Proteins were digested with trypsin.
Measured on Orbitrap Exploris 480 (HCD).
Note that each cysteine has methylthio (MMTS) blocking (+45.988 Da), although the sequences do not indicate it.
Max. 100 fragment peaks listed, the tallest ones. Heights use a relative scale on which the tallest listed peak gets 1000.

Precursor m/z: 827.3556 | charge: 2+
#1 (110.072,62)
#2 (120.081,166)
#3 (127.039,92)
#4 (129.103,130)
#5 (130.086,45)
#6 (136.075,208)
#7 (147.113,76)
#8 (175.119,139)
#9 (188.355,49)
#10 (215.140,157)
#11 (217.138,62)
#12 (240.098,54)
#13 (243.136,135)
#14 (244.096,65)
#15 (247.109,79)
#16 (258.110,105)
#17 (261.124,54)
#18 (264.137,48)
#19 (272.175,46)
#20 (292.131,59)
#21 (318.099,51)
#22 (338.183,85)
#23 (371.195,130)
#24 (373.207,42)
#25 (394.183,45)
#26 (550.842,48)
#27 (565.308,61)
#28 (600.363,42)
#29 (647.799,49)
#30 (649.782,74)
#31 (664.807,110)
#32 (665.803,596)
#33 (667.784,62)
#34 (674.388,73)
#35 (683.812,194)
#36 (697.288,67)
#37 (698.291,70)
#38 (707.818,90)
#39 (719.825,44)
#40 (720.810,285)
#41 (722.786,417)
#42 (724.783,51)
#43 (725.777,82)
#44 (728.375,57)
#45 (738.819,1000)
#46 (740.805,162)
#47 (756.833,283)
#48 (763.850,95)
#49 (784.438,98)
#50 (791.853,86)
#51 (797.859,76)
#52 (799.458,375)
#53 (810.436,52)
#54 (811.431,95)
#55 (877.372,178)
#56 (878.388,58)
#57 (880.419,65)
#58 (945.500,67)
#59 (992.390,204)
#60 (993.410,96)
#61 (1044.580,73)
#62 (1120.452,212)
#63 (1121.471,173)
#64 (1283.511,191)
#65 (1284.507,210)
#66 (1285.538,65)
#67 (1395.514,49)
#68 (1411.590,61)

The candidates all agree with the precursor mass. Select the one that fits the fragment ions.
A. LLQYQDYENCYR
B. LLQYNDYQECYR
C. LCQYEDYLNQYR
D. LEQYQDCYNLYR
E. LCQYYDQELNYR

D
How many b and y ions match? 2 for A, 2 for B, 2 for C, 11 for D and 3 for E.

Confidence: 99%
Matched peaks: immonium Y = 136.08, y1 = 175.12, a2 = 215.14, b2 = 243.14, y2 = 338.18, b3 = 371.20, y4 = 565.31, y10-H2O++ = 697.29, y5 = 728.38, y6 = 877.37, y7 = 992.39, y8 = 1120.45, y9 = 1283.51, y9 13C = 1284.51, y10 = 1411.59